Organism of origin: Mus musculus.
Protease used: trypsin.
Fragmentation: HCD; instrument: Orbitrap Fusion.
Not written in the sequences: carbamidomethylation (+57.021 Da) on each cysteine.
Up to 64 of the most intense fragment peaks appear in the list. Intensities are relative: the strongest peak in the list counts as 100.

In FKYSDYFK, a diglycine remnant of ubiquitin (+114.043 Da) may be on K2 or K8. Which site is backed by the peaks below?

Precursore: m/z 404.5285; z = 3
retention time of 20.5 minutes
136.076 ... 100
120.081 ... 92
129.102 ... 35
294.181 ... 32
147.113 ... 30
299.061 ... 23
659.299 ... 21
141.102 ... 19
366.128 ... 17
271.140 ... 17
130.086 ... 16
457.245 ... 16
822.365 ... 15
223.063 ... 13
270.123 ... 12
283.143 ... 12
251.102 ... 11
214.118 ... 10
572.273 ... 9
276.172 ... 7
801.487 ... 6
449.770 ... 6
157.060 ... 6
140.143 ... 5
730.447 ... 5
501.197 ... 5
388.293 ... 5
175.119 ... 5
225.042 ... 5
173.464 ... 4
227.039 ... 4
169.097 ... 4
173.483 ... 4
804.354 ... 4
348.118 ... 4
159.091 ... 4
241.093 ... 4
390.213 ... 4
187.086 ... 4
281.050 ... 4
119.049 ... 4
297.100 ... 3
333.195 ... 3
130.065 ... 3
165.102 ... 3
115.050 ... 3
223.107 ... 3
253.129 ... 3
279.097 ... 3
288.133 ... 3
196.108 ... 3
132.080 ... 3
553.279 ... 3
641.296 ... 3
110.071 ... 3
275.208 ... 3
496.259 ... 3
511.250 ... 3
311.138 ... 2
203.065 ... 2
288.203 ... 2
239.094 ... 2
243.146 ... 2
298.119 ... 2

K2 bears the modification, and the peptide is FK(+114.04)YSDYFK. Looking at y(1) at 147.113, y(2) at 294.181 and y(5) at 659.299, the match is with K2, not with K8.

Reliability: 0.99
Fragment annotation:
imm F 120.081
y(1)-18 129.102
y(1)-17 130.086
imm Y 136.076
y(1) 147.113
SD internal 203.065
YS-28 internal 223.107
YS internal 251.102
y(2)-18 276.172
DY internal 279.097
YF-28 internal 283.143
y(2) 294.181
YF internal 311.138
YSD-18 internal 348.118
YSD internal 366.128
b(2) 390.213
y(3) 457.245
b(3) 553.279
y(4) 572.273
y(5)-18 641.296
y(5) 659.299
y(6)-18 804.354
y(6) 822.365